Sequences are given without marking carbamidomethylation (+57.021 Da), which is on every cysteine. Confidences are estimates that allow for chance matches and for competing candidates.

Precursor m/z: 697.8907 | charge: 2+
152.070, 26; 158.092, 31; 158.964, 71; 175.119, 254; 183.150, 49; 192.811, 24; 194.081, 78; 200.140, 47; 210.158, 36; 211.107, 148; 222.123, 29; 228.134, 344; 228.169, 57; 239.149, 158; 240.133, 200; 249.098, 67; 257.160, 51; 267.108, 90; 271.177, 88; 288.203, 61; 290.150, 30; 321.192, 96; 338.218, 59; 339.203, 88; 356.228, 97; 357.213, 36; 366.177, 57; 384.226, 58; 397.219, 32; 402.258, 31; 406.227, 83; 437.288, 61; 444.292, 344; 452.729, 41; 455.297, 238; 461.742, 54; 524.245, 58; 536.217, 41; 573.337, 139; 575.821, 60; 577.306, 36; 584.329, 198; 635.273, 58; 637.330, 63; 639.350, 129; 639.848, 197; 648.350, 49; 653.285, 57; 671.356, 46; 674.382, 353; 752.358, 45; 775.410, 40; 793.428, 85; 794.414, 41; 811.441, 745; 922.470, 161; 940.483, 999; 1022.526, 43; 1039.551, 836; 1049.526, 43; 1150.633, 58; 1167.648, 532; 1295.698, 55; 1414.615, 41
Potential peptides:
* VQKVEHTEGVLR (prob. 99%)
Modifications: none; Molecular formula: C60H103N19O19; Error: -0.7 ppm; Bond coverage: 10 of 11; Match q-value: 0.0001; Protein match: ATP citrate synthase (MMYC01_202378, A0A175W915); Protein positions: 102-113; Organism: Madurella mycetomatis; Precursor neutral mass: 1393.767 Da
Fragment assignments: 175.119 y1, 288.203 y2, 444.292 y4, 573.337 y5, 674.382 y6, 811.441 y7, 406.227 y7++, 940.483 y8, 1039.551 y9, 1167.648 y10, 1295.698 y11, 648.350 y11++, 228.134 b2, 356.228 b3, 455.297 b4, 158.092 y1-NH3, 271.177 y2-NH3, 793.428 y7-H2O, 794.414 y7-NH3, 397.219 y7-H2O++, 922.470 y8-H2O, 461.742 y8-H2O++, 1022.526 y9-NH3, 639.350 y11-H2O++, 639.848 y11-NH3++, 211.107 b2-NH3, 338.218 b3-H2O, 339.203 b3-NH3, 437.288 b4-H2O, 200.140 a2, 228.169 int(KV), 249.098 int(EH-H2O), 257.160 int(QK), 267.108 int(EH), 357.213 int(KVE), 366.177 int(VEH)

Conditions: Origin (species): Madurella mycetomatis. The digesting enzyme was trypsin. Instrument and fragmentation method: Q Exactive, HCD.